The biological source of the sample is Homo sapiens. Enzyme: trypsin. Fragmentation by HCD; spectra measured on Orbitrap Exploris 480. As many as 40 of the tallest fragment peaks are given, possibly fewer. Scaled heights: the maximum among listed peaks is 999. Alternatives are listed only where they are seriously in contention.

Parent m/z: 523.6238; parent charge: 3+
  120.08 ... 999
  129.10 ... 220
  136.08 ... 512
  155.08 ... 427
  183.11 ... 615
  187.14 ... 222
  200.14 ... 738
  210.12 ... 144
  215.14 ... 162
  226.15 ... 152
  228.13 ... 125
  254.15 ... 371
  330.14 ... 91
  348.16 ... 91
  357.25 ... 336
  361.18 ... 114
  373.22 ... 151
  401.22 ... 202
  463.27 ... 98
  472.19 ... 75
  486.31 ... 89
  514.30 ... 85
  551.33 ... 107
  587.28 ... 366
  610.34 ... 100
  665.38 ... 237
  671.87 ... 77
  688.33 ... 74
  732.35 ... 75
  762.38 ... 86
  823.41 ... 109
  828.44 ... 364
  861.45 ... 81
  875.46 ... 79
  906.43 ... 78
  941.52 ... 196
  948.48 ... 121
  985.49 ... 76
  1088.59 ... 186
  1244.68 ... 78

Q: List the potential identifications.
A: {"QVPGVFLYNGHPIK": 0.99}

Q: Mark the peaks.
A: {"imm. F": 120.08, "y1-H2O": 129.10, "imm. Y": 136.08, "internal PG": 155.08, "a2": 200.14, "b2-H2O": 210.12, "b2": 228.13, "internal VPG": 254.15, "y3": 357.25, "internal PGVF": 401.22, "b5-H2O": 463.27, "internal YNGH": 472.19, "internal PGVFL": 514.30, "y5": 551.33, "b6-H2O": 610.34, "y6": 665.38, "y7": 828.44, "y8": 941.52, "y9": 1088.59, "y11": 1244.68}

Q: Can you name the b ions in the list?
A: b2.

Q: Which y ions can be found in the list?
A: y3, y5, y6, y7, y8, y9 and y11.

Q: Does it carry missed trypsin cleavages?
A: No missed sites.

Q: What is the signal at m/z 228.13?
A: Identity of m/z 228.13: b2 - the first 2 residues (QV), charge 1+.